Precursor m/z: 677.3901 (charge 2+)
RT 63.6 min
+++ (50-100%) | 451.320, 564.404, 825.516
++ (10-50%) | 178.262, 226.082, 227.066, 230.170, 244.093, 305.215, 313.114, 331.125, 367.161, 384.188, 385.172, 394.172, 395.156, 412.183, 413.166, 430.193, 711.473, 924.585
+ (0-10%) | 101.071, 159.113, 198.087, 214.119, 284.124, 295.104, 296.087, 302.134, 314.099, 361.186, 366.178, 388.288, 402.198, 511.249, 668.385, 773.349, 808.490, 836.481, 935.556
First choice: QDSVVNFLK[TMTpro]
Confidence in the match: 99%
Elemental formula: C55[13C]7H101N13[15N]2O18
Calculated mass: 1352.7625 Da
Explained intensity: 78%
Bond coverage: 7 of 8
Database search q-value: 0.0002
Protein: Carnitine O-acetyltransferase (Crat, P47934)
Location: 187-195
Protein's organism: Mus musculus
Neutral mass: 1352.766 Da
Residues whose order the peaks leave open: Q1-D2
Annotation: 101.071 (a1); 214.119 (internal VN); 226.082 (b2-H2O); 227.066 (b2-NH3); 244.093 (b2); 284.124 (internal DSV-H2O); 302.134 (internal DSV); 305.215 (whole tag); 313.114 (b3-H2O); 314.099 (b3-NH3); 331.125 (b3); 361.186 (internal VNF); 402.198 (a4); 412.183 (b4-H2O); 413.166 (b4-NH3); 430.193 (b4); 451.320 (y1); 511.249 (b5-H2O); 564.404 (y2); 668.385 (precursor-H2O^2); 711.473 (y3); 773.349 (b7-NH3); 808.490 (y4-NH3); 825.516 (y4); 924.585 (y5)

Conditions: The origin of the sample is Mus musculus. Proteins were subjected to digestion with trypsin. Instrument: Orbitrap Fusion Lumos (fragmentation by HCD).